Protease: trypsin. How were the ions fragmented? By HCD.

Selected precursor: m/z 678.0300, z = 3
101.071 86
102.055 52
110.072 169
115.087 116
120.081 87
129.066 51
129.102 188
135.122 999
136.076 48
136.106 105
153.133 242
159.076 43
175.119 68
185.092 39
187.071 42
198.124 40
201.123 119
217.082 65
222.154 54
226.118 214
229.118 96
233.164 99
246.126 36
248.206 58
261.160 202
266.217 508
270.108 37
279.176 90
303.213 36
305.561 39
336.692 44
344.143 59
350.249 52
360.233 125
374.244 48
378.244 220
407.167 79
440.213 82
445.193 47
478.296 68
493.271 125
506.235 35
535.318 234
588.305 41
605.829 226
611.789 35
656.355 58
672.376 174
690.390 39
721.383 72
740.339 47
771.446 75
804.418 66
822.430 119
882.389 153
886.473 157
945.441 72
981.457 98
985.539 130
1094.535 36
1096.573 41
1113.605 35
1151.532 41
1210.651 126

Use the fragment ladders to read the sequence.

With m/z 678.0300 and charge 3+, the precursor has a neutral mass of 2031.068 Da.

The y series goes from the C-terminus, and its starting value is water plus a proton (19.018):
y1 153.133: +134.115 = K(+6.02)
y2 266.217: +113.084 = L/I
y4 478.296: +212.079 = a gap that fits D + P (order open)
y5 535.318: +57.022 = G
y6 672.376: +137.058 = H
y7 771.446: +99.070 = V
y8 886.473: +115.027 = D
y9 985.539: +99.066 = V
y10 1113.605: +128.066 = Q
y11 1210.651: +97.046 = P
The whole peptide (MH+) lies 821.42 above the last y ion, matching a gap (residues unknown)

Reading the b ions from the N-terminus, with a proton (1.007) as the start:
b(n) 279.176: +278.169 = a gap (residues unknown)
b(n) 378.244: +99.068 = V
b(n) 493.271: +115.027 = D
b(n) 721.383: +228.112 = a gap that fits D + L/I, or E + V, or M + P (order open)
b(n) 822.430: +101.047 = T

These singly charged ions give only part of the sequence: (278.169 Da)VD(228.112 Da)TPQVDVHG(212.079 Da)LK[Label:13C(6)]. Mass does not tell L from I, so L stands for either.

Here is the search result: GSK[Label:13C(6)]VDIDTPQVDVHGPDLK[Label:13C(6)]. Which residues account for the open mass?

GSK[Label:13C(6)] accounts for the 278.169 gap (calc. 278.169).
ID accounts for the 228.112 gap (calc. 228.111).
PD accounts for the 212.079 gap (calc. 212.080).
Whole peptide: calculated 2031.068 Da, measured 2031.068.

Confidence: near certain, 99%
What each peak is: 135.122: y1-H2O, 266.217: y2, 153.133: y1, 535.318: y5, 605.829: y11++, 378.244: b4, 226.118: internal PQ, 672.376: y6, 110.072: immonium H, 886.473: y8, 985.539: y9, 1210.651: y11, 360.233: b4-H2O, 493.271: b5, 201.123: internal DI-CO, 822.430: b8, 136.106: y1-NH3, 229.118: internal DI, 279.176: b3, 101.071: immonium Q, 440.213: internal PQVD, 407.167: internal HGPD, 771.446: y7, 721.383: b7, 478.296: y4, 804.418: b8-H2O, 217.082: internal DT, 344.143: internal DID, 656.355: y12++, 248.206: y2-H2O, 222.154: internal SK[Label:13C(6)], 350.249: a4, 445.193: internal DIDT, 336.692: y6++, 1096.573: y10-NH3, 198.124: internal PQ-CO, 270.108: internal GPD, 1113.605: y10